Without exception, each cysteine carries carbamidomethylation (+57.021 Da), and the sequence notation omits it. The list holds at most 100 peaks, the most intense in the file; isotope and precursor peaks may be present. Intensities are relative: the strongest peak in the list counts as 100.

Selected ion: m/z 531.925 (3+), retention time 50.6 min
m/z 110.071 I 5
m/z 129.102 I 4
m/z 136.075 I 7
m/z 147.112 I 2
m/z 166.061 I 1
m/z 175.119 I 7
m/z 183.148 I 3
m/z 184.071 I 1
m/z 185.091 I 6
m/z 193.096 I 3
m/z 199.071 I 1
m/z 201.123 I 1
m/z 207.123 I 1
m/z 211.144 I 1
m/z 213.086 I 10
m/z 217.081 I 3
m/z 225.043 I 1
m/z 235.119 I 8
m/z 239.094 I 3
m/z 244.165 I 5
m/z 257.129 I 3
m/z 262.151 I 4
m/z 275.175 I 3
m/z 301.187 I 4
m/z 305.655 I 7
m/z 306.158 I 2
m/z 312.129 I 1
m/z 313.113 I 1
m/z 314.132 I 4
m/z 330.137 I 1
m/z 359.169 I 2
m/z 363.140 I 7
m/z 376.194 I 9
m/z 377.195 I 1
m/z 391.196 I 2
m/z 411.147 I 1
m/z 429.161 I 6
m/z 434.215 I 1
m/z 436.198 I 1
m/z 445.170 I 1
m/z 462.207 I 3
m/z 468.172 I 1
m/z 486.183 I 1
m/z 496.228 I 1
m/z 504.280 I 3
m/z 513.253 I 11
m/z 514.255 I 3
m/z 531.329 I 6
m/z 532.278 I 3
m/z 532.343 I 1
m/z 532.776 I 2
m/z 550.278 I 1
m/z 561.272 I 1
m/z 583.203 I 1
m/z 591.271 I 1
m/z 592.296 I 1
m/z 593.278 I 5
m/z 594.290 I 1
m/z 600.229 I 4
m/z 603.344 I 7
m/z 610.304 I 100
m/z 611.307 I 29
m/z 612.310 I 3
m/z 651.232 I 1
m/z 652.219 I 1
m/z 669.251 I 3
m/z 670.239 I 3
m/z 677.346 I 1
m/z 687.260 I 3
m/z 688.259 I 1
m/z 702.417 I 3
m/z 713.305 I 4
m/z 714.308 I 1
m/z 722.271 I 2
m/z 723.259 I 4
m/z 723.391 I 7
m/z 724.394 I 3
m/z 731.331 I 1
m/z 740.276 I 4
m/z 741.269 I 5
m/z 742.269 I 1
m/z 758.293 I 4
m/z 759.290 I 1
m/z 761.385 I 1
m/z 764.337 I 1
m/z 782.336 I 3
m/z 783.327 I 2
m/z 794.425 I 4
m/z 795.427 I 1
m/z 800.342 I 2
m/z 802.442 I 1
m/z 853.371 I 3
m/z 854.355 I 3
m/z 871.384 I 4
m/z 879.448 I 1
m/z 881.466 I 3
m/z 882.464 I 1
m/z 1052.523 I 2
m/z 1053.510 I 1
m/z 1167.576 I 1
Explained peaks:
175.119: y1
262.151: y2
376.194: y3
513.253: y4
257.129: y4++
610.304: y5
305.655: y5++
723.391: y6
794.425: y7
1052.523: y10
211.144: b2
713.305: b7
800.342: b8
871.384: b9
359.169: y3-NH3
496.228: y4-NH3
592.296: y5-H2O
593.278: y5-NH3
782.336: b8-H2O
853.371: b9-H2O
854.355: b9-NH3
183.148: a2
185.091: PD-CO internal
199.071: DT-H2O internal
207.123: PH-CO internal
213.086: PD internal
217.081: DT internal
235.119: PH internal
314.132: PDT internal
429.161: PDTD internal
486.183: PDTDG internal
600.229: PDTDGN internal
110.071: imm(H)
306.158: y5++ isotope
377.195: y3 isotope
514.255: y4 isotope
611.307: y5 isotope
612.310: y5 2nd isotope
714.308: b7 isotope
724.394: y6 isotope
795.427: y7 isotope
Shortlist:
1. IPDTDGNSAIPHNSR (very strong, 99%)
Modified residues: none; Elemental formula: C65H104N22O25; Calculated monoisotopic mass: 1592.7543 Da; Matched intensity: 67%; Precursor neutral mass: 1592.753 Da; Stretches of unproven order: I1-P2, D3-D5, G6-N7

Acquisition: Species of origin: Glycine max. Sample details: material: leaf; setting: growth chamber, vermiculite; time: 28 days after planting. Digestion protease: trypsin. The instrument in this experiment was Q Exactive HF.